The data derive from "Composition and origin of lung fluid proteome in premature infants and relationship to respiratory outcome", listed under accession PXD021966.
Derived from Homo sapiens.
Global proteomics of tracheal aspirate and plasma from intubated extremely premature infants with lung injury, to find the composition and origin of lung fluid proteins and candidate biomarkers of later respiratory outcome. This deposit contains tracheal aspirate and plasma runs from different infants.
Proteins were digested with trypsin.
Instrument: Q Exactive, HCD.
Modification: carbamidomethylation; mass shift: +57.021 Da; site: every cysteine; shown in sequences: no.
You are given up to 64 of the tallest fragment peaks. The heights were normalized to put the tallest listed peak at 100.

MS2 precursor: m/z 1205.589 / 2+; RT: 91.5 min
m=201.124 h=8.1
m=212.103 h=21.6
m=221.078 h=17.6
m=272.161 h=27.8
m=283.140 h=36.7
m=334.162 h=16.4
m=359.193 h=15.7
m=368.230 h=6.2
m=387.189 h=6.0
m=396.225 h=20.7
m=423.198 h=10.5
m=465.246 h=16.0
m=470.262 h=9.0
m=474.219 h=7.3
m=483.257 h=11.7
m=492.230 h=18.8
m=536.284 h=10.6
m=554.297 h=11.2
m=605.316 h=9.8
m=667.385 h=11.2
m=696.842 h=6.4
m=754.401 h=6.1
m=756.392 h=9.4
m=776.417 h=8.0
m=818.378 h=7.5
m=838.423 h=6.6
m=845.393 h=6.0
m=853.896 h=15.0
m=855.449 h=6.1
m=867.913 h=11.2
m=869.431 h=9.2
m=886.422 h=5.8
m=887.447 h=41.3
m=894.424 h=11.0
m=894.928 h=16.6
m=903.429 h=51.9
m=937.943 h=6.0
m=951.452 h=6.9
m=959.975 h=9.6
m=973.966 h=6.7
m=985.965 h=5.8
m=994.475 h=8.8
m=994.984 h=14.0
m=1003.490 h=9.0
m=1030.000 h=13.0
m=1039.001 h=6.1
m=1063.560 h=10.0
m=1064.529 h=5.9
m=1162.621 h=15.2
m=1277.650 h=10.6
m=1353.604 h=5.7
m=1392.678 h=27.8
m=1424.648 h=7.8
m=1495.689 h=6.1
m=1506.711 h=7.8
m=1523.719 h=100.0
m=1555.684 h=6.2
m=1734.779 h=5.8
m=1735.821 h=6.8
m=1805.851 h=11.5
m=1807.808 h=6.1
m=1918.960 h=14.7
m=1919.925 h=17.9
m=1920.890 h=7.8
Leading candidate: VADALTNAVAHVDDMPNALSALSD
Confidence in the match: 0.99
Elemental formula: C101H164N28O38S | Monoisotopic mass: 2409.1482 Da | Matched intensity: 76% | Bond coverage: 14 of 23 | Protein: Hemoglobin subunit alpha (HBA1, P69905) | Organism: Homo sapiens | Neutral mass: 2409.163 Da | Specificity: one end was not made by the enzyme
Annotation: 201.124: internal LS | 212.103: internal PN | 221.078: y2 | 272.161: internal ALS | 283.140: internal PNA | 334.162: y3 | 359.193: internal SALS | 387.189: y4-18 | 396.225: internal PNAL | 423.198: internal AHVD | 470.262: b5 | 474.219: y5-18 | 483.257: internal PNALS | 492.230: y5 | 554.297: internal PNALSA | 605.316: y6 | 696.842: b14^2+ | 756.392: b8 | 838.423: b9-17 | 855.449: b9 | 867.913: b17^2+ | 869.431: y9-18 | 887.447: y9 | 894.424: b18-18^2+ | 894.928: b18-18^2+ isotope | 903.429: b18^2+ | 951.452: b19-17^2+ | 959.975: b19^2+ | 994.475: b20-18^2+ | 994.984: b20-17^2+ | 1003.490: b20^2+ | 1030.000: b21-18^2+ | 1039.001: b21^2+ | 1063.560: b11 | 1162.621: b12 | 1277.650: b13 | 1392.678: b14 | 1523.719: b15 | 1805.851: b18